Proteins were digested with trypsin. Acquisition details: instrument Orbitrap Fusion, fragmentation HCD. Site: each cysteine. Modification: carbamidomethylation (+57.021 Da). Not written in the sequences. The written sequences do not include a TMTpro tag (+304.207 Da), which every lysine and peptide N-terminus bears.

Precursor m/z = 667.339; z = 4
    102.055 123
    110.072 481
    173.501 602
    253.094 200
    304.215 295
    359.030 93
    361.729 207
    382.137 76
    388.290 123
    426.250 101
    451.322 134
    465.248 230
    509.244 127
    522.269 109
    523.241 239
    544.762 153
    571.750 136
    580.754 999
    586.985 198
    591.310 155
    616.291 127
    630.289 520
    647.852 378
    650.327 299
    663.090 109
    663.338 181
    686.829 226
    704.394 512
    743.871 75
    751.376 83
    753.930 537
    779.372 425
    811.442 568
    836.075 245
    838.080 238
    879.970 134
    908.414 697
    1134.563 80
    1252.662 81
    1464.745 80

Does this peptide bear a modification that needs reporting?
No reportable modification.

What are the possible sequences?
CGQEEHDVLLSNEEDRK
Estimated confidence: high

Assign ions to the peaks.
ion	m/z
y1+	451.322
y2++	304.215
y3++	361.729
y4++	426.250
y7++	591.310
y8++	647.852
y9++	704.394
y10++	753.930
y11++	811.442
y12++	879.970
y12+++	586.985
b1+	465.248
b2+	522.269
b3+	650.327
b4+	779.372
b5+	908.414
b6++	523.241
b7++	580.754
b8++	630.289
b9++	686.829
b7-H2O++	571.750
a4+	751.376
precursor-NH3++++	663.090
internal HD	253.094
internal EHD	382.137
immonium E	102.055
immonium H	110.072
precursor-NH3++++ 13C	663.338

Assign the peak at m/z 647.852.
Identity of m/z 647.852: y8++ - the last 8 residues (LSNEEDRK), charge 2+.

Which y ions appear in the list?
y1, y2, y3, y4, y7, y8, y9, y10, y11 and y12.

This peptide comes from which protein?
Testin (Tes, Q921W7), residues 46 to 62.